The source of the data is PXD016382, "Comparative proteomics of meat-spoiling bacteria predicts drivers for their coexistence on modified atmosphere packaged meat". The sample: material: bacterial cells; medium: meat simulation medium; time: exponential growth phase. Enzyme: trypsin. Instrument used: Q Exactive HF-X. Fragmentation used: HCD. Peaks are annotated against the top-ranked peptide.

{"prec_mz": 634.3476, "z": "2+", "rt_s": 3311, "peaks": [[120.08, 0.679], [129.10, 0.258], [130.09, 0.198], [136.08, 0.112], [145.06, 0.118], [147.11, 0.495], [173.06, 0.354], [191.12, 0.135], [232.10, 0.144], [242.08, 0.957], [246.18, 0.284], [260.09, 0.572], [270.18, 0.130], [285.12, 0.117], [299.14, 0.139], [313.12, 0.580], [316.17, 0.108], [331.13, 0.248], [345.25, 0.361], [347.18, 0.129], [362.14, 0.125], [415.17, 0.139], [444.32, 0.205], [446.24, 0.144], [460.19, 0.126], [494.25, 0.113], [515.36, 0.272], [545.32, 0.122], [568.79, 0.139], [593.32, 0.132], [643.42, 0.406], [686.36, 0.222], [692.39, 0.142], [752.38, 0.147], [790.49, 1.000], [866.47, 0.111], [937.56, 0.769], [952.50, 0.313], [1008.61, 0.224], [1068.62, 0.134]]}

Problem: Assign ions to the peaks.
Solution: 120.08 [Imm-F], 129.10 [y1-H2O], 130.09 [y1-NH3], 145.06 [a2], 147.11 [y1], 173.06 [b2], 232.10 [a3], 242.08 [b3-H2O], 246.18 [y2], 260.09 [b3], 270.18 [int(AVV)], 313.12 [b4-H2O], 331.13 [b4], 345.25 [y3], 347.18 [int(FQA)], 444.32 [y4], 446.24 [int(FQAV)], 460.19 [b5-H2O], 494.25 [int(AFFQ)], 515.36 [y5], 643.42 [y6], 790.49 [y7], 937.56 [y8], 1008.61 [y9]

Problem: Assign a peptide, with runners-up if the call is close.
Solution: DGSAFFQAVVVK
Confidence in the match: 99%